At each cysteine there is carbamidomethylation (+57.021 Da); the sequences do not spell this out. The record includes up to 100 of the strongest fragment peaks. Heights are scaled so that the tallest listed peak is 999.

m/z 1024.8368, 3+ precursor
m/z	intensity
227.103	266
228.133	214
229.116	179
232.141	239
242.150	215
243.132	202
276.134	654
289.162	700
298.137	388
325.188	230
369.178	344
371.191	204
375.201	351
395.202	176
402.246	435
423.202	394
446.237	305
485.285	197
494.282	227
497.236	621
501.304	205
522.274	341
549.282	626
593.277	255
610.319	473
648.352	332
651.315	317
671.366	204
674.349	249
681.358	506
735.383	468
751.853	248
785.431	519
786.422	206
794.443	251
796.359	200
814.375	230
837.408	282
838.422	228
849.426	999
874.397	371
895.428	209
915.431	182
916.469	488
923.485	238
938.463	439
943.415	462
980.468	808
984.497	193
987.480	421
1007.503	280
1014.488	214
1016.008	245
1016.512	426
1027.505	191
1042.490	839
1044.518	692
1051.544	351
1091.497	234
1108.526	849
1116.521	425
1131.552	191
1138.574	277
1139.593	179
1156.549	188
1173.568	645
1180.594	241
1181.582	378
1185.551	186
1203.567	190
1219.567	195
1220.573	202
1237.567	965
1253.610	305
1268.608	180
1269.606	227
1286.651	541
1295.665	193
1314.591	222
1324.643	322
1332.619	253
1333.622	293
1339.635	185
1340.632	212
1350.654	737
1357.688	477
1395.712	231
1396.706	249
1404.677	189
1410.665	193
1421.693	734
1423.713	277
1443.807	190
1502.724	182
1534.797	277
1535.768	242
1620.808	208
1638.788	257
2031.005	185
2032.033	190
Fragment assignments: y2 +GR = 232.141; y3 +G = 289.162; y4 +L = 402.246; y5 +M(ox) = 549.282; y6 +V = 648.352; y7 +S = 735.383; y8 +N = 849.426; y9 +M = 980.468; y10 +Q = 1108.526; y11 +E = 1237.567; y12 +L = 1350.654; y13 +A = 1421.693; y19 = 2031.005; y19^2 = 1016.008; b3 +GFA = 276.134; b4 +F = 423.202; b5 +V = 522.274; b6 +E = 651.315; b7 +Y = 814.375; b8 +E = 943.415; b9 +V = 1042.490; b12 +PEA = 1339.635; b13 +A = 1410.665; y5-CH4SO = 485.285; y8-CH4SO = 785.431; y9-CH4SO = 916.469; y10-NH3 = 1091.497; y11-CH4SO = 1173.568; y11-H2O = 1219.567; y12-CH4SO = 1286.651; y12-NH3 = 1333.622; y13-CH4SO = 1357.688; y13-NH3 = 1404.677; a8 = 915.431; int(PE) = 227.103; int(LGG) = 228.133; int(QL) = 242.150; int(LE) = 243.132; int(PEAA) = 369.178; int(LEQ) = 371.191; int(PEAAQ) = 497.236; int(PEAAQL) = 610.319; y19^2+i = 1016.512; y11-H2O+i = 1220.573; b12+i = 1340.632
Likeliest peptide: GFAFVEYEVPEAAQLALEQMNSVM(ox)LGGR
Confidence: very high
Mass error: +5.0 ppm
Share of listed intensity explained: 57%
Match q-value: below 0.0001
From protein: Poly(U)-binding-splicing factor PUF60 (PUF60, Q9UHX1)
Taxon: Homo sapiens
Residues the ladder does not order: G1-A3, P10-A12, Q14-L15, G27-R28

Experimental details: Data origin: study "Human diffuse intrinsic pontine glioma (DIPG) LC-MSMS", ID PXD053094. Organism: Homo sapiens. The peptides result from digestion with trypsin. Peptides were fragmented with HCD and the spectra were recorded on Q Exactive HF.